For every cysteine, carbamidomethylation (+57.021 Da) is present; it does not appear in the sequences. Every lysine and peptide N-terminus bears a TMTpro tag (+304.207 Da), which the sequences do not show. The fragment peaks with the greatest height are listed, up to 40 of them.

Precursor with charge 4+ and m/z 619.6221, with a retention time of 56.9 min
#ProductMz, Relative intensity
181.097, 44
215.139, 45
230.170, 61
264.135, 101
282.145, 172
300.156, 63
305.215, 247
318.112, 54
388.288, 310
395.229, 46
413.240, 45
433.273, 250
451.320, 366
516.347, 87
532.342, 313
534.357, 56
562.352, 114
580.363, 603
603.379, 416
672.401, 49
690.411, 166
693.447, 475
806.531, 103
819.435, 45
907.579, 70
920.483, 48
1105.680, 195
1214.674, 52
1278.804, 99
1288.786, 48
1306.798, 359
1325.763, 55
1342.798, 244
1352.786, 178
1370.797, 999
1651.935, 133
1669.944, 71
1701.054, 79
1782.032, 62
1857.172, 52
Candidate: QVASM[+15.9949]TKPTTIIEK [high, 99%]
Elemental formula: C91[13C]21H194N20[15N]6O32S | Precursor mass error: -0.3 ppm | Intensity explained: 85% | Organism: Rattus norvegicus | Precursor neutral mass: 2474.459 Da | Order not fixed by the main ion series: M5-K7, P8-T9
Peak assignments: 1370.797 b(7); 580.363 y(2); 693.447 y(3); 603.379 b(3); 451.320 y(1); 1306.798 b(7)-CH4SO; 532.342 b(2); 433.273 b(1); 305.215 whole tag; 1342.798 a(7); 1105.680 y(7); 1352.786 b(7)-H2O; 282.145 int(PTT-H2O); 690.411 b(4); 1651.935 b(10)-H2O; 562.352 y(2)-H2O; 806.531 y(4); 516.347 int(TK-H2O); 1669.944 b(10); 907.579 y(5); 300.156 int(PTT); 534.357 int(TK); 672.401 b(4)-H2O; 920.483 b(6)-H2O; 413.240 int(PTTI); 819.435 b(5)-H2O; 215.139 int(TI)

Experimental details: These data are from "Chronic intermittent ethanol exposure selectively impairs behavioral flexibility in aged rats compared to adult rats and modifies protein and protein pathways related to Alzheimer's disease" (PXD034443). Sampled organism(s): Rattus norvegicus. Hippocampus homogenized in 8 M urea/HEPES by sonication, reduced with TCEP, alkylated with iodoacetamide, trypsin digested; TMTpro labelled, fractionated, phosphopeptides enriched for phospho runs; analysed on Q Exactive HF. The protease used was trypsin. The instrument used was Q Exactive HF.